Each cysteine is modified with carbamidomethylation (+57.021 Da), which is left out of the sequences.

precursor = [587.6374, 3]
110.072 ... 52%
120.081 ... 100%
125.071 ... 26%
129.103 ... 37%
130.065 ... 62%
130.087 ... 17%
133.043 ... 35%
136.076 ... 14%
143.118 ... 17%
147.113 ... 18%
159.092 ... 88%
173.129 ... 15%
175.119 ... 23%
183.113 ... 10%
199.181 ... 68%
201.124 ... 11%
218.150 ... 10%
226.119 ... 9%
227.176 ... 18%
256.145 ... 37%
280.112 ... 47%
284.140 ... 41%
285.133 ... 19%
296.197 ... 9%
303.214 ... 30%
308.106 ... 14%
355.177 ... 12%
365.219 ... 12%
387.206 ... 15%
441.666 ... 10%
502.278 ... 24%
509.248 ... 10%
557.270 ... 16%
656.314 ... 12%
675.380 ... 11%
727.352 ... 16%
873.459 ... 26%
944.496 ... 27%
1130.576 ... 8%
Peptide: LICFPWAGGGSIHFAK, firm, 99%
PTMs: only the fixed ones; Elemental formula: C84H121N21O19S; Intensity explained: 73%; Backbone bonds with an ion: 9 of 15; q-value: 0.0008; Protein's organism: Rattus norvegicus; Measured neutral mass: 1759.890 Da; Residues the ladder does not order: F4-P5, G8-I12
Peak annotations:
H immonium	110.072
F immonium	120.081
y1-H2O	129.103
y1-NH3	130.087
C(cam) immonium	133.043
y1	147.113
W immonium	159.092
y3 2+	183.113
a2	199.181
y2-NH3	201.124
y2	218.150
b2	227.176
int(PW-CO)	256.145
int(CF-CO)	280.112
int(PW)	284.140
int(HF)	285.133
int(CF)	308.106
int(PWA)	355.177
y3	365.219
b3	387.206
y4	502.278
y9	873.459
y10	944.496
y11	1130.576

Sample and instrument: Sample species: Rattus norvegicus. Sample conditions: method: nanoLC-MS/MS, data-dependent acquisition, label-free. Cleavage enzyme: trypsin.